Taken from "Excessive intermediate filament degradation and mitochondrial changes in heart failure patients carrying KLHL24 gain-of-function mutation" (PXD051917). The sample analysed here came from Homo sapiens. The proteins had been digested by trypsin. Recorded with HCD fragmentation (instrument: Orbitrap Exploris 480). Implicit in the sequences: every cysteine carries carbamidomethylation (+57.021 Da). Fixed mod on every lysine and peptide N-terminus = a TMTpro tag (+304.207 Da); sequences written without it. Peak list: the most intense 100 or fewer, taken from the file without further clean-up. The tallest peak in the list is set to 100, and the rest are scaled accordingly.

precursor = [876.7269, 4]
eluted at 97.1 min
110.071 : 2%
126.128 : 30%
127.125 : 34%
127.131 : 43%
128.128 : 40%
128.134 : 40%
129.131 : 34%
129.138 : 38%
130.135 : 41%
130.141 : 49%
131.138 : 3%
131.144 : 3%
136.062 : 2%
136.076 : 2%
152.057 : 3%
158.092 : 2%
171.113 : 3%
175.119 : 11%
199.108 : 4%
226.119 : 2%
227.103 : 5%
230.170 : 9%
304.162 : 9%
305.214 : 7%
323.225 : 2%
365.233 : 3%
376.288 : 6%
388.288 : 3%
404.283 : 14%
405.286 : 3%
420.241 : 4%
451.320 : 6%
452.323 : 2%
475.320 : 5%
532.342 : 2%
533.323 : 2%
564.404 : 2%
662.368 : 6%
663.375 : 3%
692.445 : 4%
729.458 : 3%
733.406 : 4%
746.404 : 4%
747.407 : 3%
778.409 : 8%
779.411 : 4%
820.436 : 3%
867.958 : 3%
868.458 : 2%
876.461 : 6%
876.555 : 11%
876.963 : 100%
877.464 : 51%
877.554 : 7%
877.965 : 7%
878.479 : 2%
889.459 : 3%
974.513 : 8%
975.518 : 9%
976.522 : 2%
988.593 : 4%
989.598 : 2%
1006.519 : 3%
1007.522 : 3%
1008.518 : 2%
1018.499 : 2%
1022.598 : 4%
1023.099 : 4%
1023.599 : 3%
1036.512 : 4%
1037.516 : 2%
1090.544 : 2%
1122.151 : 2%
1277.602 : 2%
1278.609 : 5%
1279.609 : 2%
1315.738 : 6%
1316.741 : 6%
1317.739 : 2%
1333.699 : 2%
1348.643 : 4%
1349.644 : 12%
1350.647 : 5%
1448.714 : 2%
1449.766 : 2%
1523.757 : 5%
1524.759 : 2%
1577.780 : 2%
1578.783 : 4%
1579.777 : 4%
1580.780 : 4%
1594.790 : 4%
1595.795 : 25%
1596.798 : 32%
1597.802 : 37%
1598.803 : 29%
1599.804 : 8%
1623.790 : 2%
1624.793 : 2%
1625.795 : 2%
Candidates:
1) DLEASSEPEPTPGAAKPETPQAPPLLPR (0.99)
Modifications: only the fixed ones
Bonds covered: 11 of 27
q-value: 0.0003
From protein: Synaptojanin-2 (SYNJ2, O15056)
Location: 1202-1229
Stretches of unproven order: S6-E7, P8-T11, P12-K16, P17-T19, P20-A22, P23-P27
Annotation: 126.128 reporter, 127.125 reporter, 127.131 reporter, 128.128 reporter, 128.134 reporter, 129.131 reporter, 129.138 reporter, 130.135 reporter, 130.141 reporter, 131.138 reporter, 131.144 reporter, 158.092 y1-NH3+, 175.119 y1+, 226.119 internal PGA, 305.214 cleaved tag, 420.241 b1+, 533.323 b2+, 662.368 b3+, 663.375 b3+ iso1, 692.445 y6+, 729.458 internal PGAAK, 733.406 b4+, 820.436 b5+, 889.459 b6-H2O+, 988.593 y9+, 989.598 y9+ iso1, 1008.518 a7+, 1018.499 b7-H2O+, 1022.598 y17++, 1023.099 y17++ iso1, 1023.599 y17++ iso2, 1036.512 b7+, 1037.516 b7+ iso1, 1315.738 y12+, 1316.741 y12+ iso1, 1317.739 y12+ iso2
Probable second peptide in the scan: VAGMDVELTVEER, charge 2, m/z 876.46; its peaks: 304.162 y2+, 475.320 b2+, 532.342 b3+, 746.404 y6+, 778.409 b5+, 974.513 y8+, 1006.519 b7+, 1277.602 y11+, 1348.643 y12+